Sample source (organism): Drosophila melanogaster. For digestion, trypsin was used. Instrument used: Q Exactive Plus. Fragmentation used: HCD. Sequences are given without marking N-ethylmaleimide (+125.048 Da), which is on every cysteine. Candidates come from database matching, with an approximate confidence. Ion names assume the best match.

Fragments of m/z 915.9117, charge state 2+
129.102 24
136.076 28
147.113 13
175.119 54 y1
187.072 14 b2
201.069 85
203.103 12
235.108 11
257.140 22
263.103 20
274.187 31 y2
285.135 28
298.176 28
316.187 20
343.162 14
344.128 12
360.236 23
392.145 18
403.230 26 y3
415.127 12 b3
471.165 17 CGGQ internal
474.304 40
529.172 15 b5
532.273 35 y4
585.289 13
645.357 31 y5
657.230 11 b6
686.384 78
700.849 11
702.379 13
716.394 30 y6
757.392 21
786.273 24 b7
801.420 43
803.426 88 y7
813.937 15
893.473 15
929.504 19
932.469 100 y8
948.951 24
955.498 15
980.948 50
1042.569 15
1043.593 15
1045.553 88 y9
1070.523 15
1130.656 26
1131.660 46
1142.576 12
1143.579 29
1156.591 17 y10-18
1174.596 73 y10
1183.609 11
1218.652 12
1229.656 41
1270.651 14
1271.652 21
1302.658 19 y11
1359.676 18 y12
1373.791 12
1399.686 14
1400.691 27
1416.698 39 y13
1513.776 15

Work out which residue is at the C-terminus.
Arginine, R.

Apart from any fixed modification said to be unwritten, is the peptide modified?
No, nothing to report.

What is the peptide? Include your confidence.
DACGGQELESALEEVR - 99%
Another precursor seems to contribute: TTILECLKDPDVSIR (2+), giving 203.103 b2 | 316.187 b3 | 474.304 y4 | 686.384 y6 | 929.504 y8 | 1142.576 b9 | 1270.651 y10 | 1399.686 y11